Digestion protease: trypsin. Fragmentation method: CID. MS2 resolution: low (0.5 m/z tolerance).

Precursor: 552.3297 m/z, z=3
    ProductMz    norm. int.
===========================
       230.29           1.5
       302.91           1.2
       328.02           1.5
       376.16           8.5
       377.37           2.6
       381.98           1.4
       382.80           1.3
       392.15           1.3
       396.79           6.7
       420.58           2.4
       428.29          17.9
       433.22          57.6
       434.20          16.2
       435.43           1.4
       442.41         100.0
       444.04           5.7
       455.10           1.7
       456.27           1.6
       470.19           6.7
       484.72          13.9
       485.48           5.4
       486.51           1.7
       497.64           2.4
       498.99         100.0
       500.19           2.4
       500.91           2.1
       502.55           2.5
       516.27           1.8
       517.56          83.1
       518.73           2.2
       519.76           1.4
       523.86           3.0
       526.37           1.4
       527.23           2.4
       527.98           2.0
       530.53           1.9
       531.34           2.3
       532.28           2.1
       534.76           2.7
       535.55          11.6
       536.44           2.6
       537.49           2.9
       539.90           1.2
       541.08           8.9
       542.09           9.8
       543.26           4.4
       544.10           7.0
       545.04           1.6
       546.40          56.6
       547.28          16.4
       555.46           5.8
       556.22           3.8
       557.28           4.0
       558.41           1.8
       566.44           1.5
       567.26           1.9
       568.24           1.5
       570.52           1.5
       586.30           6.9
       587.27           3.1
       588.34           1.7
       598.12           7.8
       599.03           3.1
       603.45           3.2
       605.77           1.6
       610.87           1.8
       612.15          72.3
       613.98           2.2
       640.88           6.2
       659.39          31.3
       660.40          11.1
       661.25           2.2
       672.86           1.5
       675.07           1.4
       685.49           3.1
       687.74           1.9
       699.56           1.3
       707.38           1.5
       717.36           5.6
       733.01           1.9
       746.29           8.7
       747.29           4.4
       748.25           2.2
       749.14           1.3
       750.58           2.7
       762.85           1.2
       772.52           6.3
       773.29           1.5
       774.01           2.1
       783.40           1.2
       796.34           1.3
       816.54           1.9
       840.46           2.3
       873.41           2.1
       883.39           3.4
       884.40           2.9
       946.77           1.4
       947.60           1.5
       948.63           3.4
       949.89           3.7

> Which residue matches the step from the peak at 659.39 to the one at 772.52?
A difference of 113.13 is observed; it matches leucine or isoleucine (L/I), residue mass 113.08.

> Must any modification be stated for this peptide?
Yes: a TMT 6/10/11-plex tag on the N-terminus, carbamidomethylation on C5 and a TMT 6/10/11-plex tag on K11.

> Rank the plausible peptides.
1. (tmt)-GLGEC(cam)HLLLGK(tmt) (98%)

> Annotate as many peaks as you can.
376.16 y1, 433.22 y2, 434.20 y2 isotope, 442.41 b6²⁺, 498.99 b7²⁺, 535.55 y7²⁺, 586.30 b4, 587.27 b4 isotope, 612.15 b9²⁺, 659.39 y4, 660.40 y4 isotope, 746.29 b5, 747.29 b5 isotope, 772.52 y5, 883.39 b6

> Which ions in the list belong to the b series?
b4, b5, b6, b7 and b9.

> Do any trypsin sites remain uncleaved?
None.

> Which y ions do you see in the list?
y1, y2, y4, y5 and y7.